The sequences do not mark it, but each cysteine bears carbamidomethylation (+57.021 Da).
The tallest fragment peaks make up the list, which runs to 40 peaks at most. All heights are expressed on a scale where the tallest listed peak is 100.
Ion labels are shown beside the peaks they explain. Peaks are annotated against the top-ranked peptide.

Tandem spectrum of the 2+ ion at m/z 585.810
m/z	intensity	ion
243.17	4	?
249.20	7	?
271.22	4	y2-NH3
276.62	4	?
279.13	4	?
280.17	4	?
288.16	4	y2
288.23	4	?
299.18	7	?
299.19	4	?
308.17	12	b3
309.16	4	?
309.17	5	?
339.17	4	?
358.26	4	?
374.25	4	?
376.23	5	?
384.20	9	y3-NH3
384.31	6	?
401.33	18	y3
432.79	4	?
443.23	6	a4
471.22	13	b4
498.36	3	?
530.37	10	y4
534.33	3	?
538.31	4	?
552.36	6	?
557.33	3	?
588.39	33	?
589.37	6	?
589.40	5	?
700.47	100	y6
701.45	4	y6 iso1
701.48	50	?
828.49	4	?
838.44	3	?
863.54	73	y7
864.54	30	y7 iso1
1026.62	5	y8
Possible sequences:
1. SGYYLGELLR 70%
2. SGYYLGEILR 30%

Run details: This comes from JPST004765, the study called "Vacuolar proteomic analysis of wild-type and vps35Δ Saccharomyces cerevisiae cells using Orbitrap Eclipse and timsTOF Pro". The analysed material came from Saccharomyces cerevisiae. Recorded for this sample: strain: BY4741; material: isolated vacuoles; genotype: wild type; time: stationary phase. Proteins were cut into peptides with trypsin. Fragments were measured at unit resolution, so match them within 0.5 m/z.